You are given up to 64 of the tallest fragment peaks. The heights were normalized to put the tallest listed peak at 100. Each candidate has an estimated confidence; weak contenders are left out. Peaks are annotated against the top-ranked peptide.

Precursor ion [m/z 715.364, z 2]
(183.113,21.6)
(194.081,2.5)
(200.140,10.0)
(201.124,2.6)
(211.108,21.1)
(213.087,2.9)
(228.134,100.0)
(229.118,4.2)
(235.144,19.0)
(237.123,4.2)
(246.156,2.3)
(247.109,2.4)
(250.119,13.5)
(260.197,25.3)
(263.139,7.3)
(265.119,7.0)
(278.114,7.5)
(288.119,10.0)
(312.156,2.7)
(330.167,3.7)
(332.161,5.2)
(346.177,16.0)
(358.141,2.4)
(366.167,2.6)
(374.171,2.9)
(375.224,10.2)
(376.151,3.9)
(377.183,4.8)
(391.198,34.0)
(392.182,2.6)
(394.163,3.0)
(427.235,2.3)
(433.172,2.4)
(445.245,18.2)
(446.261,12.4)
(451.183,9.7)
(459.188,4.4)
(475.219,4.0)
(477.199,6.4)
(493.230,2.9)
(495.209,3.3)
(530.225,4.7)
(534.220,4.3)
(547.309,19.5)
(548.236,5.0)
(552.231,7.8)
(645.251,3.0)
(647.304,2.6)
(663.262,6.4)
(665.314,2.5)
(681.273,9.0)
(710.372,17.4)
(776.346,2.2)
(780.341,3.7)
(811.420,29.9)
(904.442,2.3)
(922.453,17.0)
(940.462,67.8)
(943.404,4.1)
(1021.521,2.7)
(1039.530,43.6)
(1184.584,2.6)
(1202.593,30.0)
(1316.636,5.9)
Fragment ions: 260.197 = y2, 375.224 = y3, 446.261 = y4, 547.309 = y5, 710.372 = y6, 811.420 = y7, 940.462 = y8, 1039.530 = y9, 1202.593 = y10, 1316.636 = y11, 228.134 = b2, 391.198 = b3, 922.453 = y8-H2O, 1021.521 = y9-H2O, 1184.584 = y10-H2O, 211.108 = b2-NH3, 374.171 = b3-NH3, 200.140 = a2, 201.124 = VE-CO internal, 229.118 = VE internal, 235.144 = YV-CO internal, 237.123 = TY-CO internal, 247.109 = TY-H2O internal, 250.119 = NY-CO internal, 263.139 = YV internal, 265.119 = TY internal, 278.114 = NY internal, 288.119 = TAD internal, 312.156 = VET-H2O internal, 330.167 = VET internal, 366.167 = TYT internal, 376.151 = ETY-H2O internal, 377.183 = NYV internal, 392.182 = YVE internal, 394.163 = ETY internal, 451.183 = YTAD internal, 493.230 = YVET internal, 495.209 = ETYT internal
Peptide: LNYVETYTADIK
Confidence: very high
Other possibilities: none in contention
Formula: C65H100N14O22; Monoisotopic mass: 1428.7137 Da; Share of listed intensity explained: 79%; Backbone bonds with an ion: 10 of 11; Protein match: magnesium chelatase (CT1955, H2VFJ5); Protein positions: 1159-1170; Organism: Chlorobaculum tepidum; Neutral mass: 1428.713 Da; Residues the ladder does not order: I11-K12

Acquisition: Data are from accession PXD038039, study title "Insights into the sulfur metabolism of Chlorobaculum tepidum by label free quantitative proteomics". The sample was prepared from Chlorobaculum tepidum TLS. Experimental condition: material: extracellular sulfur globules; time: 40 hours post incubation. The digest was prepared with trypsin. Ions fragmented via HCD.